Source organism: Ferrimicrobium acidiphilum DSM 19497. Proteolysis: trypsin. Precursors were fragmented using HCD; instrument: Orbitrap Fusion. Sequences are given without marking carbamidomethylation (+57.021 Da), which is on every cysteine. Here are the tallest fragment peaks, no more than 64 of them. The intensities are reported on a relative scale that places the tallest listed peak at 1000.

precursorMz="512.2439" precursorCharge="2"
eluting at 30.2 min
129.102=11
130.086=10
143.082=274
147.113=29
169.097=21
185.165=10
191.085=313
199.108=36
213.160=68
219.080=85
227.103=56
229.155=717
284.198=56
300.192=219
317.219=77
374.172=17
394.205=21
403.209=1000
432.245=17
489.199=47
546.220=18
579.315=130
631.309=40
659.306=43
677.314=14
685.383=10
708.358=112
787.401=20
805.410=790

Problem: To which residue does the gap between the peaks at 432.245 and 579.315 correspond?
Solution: The separation is 147.070, consistent with phenylalanine (F) at residue mass 147.068.

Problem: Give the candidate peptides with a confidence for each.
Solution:
- SMPEFDGLK, firm

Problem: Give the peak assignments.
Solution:
mz,ion
129.102,y1-H2O+
130.086,y1-NH3+
147.113,y1+
191.085,a2+
199.108,int PE-CO
219.080,b2+
227.103,int PE
300.192,y3-NH3+
317.219,y3+
374.172,int PEF
394.205,y7-H2O++
403.209,y7++
432.245,y4+
489.199,int PEFD
546.220,int PEFDG
579.315,y5+
659.306,int PEFDGL
708.358,y6+
787.401,y7-H2O+
805.410,y7+